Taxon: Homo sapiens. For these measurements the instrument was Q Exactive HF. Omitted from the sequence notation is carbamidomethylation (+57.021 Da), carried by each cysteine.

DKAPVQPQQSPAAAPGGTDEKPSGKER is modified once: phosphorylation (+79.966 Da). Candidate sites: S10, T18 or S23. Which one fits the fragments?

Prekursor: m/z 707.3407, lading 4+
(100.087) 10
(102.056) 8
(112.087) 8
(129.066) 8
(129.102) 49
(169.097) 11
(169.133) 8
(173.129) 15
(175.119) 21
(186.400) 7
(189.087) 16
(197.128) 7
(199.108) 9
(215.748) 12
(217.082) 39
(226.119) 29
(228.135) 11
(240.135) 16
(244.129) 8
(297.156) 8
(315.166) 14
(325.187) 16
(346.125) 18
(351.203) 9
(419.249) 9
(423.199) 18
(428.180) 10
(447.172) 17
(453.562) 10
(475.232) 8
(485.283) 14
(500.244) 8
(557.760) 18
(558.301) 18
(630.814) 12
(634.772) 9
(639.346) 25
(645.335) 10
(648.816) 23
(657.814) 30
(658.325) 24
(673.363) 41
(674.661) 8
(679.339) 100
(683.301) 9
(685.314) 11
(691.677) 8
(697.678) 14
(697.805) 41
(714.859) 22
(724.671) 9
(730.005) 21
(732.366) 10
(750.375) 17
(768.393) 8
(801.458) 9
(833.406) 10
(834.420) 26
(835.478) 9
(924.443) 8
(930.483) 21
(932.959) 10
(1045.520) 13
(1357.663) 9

y13++ at 679.339, y14++ at 714.859 and y17++ at 834.420 can be matched with the modification on S10, but not with it on T18. Looking at y6 at 673.363, y13++ at 679.339 and y17++ at 834.420, the match is with S10, not with S23. Answer: S10 (DKAPVQPQQS[Phospho]PAAAPGGTDEKPSGKER).

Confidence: 0.99
Annotation:
ion	m/z
y13++	679.34
y6	673.36
int(TD)	217.08
b2-H2O	226.12
y17++	834.42
b6	639.35
y14++	714.86
y1	175.12
y21+++	730.01
int(TDE)	346.13
y5-H2O	558.30
y15++	750.38
int(PAA)	240.14
int(TD-CO)	189.09
int(PVQ)	325.19
b3	315.17
y9	1045.52
y12++	630.81
int(VQ)	228.14
int(AP)	169.10
int(PGGTD)	428.18
y19-H3PO4++	932.96
y13	1357.66
y7	801.46
int(PV-CO)	169.13
b2	244.13
Imm-E	102.06
Imm-R-NH3	112.09
b3-H2O	297.16
int(PV)	197.13